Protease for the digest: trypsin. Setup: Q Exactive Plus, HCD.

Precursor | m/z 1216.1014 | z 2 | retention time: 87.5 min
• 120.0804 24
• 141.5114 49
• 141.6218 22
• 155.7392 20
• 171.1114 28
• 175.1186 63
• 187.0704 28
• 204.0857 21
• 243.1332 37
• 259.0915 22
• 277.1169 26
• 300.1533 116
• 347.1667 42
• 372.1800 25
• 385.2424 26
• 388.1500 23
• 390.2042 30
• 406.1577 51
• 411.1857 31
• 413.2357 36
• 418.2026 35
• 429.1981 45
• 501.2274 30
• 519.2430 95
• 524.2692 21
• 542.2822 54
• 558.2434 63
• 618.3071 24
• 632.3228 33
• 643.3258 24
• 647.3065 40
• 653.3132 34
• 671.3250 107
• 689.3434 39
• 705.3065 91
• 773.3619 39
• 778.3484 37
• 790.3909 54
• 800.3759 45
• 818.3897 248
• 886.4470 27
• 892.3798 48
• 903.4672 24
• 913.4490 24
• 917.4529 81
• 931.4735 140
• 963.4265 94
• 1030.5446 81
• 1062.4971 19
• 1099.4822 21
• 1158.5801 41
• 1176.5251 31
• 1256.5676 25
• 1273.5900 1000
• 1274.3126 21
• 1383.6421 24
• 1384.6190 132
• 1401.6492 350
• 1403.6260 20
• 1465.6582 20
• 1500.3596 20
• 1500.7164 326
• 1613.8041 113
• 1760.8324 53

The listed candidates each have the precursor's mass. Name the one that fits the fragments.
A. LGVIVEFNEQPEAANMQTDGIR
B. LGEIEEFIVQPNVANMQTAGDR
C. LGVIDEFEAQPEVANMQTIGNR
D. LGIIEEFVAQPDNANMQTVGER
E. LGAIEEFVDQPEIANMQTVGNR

Answer: B

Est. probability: 99%
Explained peaks: imm(F) at 120.0804; b2 at 171.1114; y1 at 175.1186; int GE at 187.0704; int EI at 243.1332; int EE at 259.0915; int EF at 277.1169; b3 at 300.1533; y3 at 347.1667; a4 at 385.2424; int EEF-H2O at 388.1500; int EEF at 406.1577; b4 at 413.2357; y4 at 418.2026; int GEIE at 429.1981; y5 at 519.2430; b5-H2O at 524.2692; b5 at 542.2822; a6 at 643.3258; y6 at 647.3065; b6-H2O at 653.3132; b6 at 671.3250; y7 at 778.3484; a7 at 790.3909; b7-H2O at 800.3759; b7 at 818.3897; y8 at 892.3798; b8-H2O at 913.4490; b8 at 931.4735; y9 at 963.4265; b9 at 1030.5446; y10 at 1062.4971; y11 at 1176.5251; y12-NH3 at 1256.5676; y12 at 1273.5900; y13-H2O at 1383.6421; y13-NH3 at 1384.6190; y13 at 1401.6492; y14 at 1500.7164; y15 at 1613.8041